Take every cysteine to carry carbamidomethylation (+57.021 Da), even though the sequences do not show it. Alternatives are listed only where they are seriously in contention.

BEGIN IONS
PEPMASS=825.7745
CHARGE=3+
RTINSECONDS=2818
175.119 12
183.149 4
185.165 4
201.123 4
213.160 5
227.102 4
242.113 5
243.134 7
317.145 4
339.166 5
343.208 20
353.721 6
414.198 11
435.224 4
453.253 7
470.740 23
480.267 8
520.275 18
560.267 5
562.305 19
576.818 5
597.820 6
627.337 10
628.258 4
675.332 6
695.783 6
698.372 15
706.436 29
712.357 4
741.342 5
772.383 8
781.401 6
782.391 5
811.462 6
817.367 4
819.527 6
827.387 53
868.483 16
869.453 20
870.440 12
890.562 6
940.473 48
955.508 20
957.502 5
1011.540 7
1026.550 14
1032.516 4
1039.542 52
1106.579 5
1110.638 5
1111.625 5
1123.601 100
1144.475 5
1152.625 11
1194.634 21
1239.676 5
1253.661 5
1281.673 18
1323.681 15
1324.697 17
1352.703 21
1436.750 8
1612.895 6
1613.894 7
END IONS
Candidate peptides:
1. IRDTPEDIVLEAPASGLAFHPAR	0.99
Modified residues: none
Theoretical neutral mass: 2474.2918 Da
Precursor error: +4.0 ppm
Share of listed intensity explained: 72%
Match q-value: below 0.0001
Protein: WD repeat-containing protein 55 (WDR55, Q9H6Y2)
Position in protein: 28-50
Fragment matches: 175.119: y1, 343.208: y3, 480.267: y4, 627.337: y5, 698.372: y6, 811.462: y7, 868.483: y8, 955.508: y9, 1026.550: y10, 1123.601: y11, 562.305: y11++, 1194.634: y12, 597.820: y12++, 1323.681: y13, 1436.750: y14, 712.357: b6, 827.387: b7, 414.198: b7++, 940.473: b8, 470.740: b8++, 1039.542: b9, 520.275: b9++, 1152.625: b10, 576.818: b10++, 1281.673: b11, 1352.703: b12, 1106.579: y11-NH3, 1011.540: a9, 185.165: int. IV-CO, 213.160: int. IV, 227.102: int. PE, 243.134: int. LE

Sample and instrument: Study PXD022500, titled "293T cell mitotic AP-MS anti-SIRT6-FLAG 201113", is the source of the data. The sample was sourced from Homo sapiens. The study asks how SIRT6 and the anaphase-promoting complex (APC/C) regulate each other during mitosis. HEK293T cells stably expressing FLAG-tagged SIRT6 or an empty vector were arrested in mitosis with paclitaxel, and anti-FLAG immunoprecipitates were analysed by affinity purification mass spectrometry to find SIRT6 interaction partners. Recorded for this sample: strain: HEK293T; material: cells; treatment: paclitaxel (mitotic arrest); time: mitosis; medium: DMEM with 10% fetal bovine serum; extract: anti-FLAG immunoprecipitation, in-gel digest. Enzymatic digestion was performed using trypsin. MS2 spectra: HCD, acquired on Q Exactive HF.